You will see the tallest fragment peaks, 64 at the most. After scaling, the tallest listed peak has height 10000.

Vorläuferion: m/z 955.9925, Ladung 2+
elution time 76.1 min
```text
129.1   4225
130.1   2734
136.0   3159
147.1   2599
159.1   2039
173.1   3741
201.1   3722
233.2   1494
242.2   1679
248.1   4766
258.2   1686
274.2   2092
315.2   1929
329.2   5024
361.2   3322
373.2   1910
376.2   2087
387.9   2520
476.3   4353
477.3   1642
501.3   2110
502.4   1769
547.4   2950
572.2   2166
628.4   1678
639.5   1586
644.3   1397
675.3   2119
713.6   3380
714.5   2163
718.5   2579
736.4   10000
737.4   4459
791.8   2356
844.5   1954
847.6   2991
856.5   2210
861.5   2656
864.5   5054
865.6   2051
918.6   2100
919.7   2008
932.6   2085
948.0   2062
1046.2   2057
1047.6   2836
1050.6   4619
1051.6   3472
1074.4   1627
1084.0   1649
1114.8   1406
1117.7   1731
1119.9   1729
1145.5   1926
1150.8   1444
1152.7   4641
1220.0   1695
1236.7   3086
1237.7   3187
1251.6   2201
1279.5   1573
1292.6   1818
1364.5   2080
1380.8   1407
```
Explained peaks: y1 +K at 147.1, y2 +T at 248.1, y3 +I at 361.2, y6 +PYD at 736.4, y7 +K at 864.5, y8 +W at 1050.6, y9 +W at 1236.7, b2 +SL at 201.1, b3 +Q at 329.2, b5 +FA at 547.4, b6 +Q at 675.3, b7 +W at 861.5, b8 +W at 1047.6, y1-H2O at 129.1, a2 at 173.1, y4 or b4 at 476.3, y11 2+ or b11 2+ at 718.5, imm. Y at 136.0, imm. W at 159.1, y6 iso1 at 737.4, y7 iso1 at 865.6, y8 iso1 at 1051.6
ID: SLQFAQWWKPYDITK (prob. 99%)
PTMs: none
Formula: C93H131N21O23
Calculated monoisotopic mass: 1909.9727 Da
Precursor error: -1.2 ppm
Matched intensity: 49%
Backbone bonds with an ion: 10 of 14
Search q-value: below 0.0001
Protein match: CWF19-like protein 2 (Cwf19l2, Q8BG79)
Protein positions: 869-883
Order not shown by the fragments: S1-L2, F4-A5, P10-D12

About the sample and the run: The material is from Mus musculus. Sample details: strain: TX1072 female embryonic stem cell line or derived clone; material: embryonic stem cell nuclear extract; extract: anti-FLAG immunoprecipitation, on-bead digest. Digest: trypsin. Acquisition details: instrument Orbitrap Fusion, fragmentation HCD. Fragment tolerance: 0.5 m/z.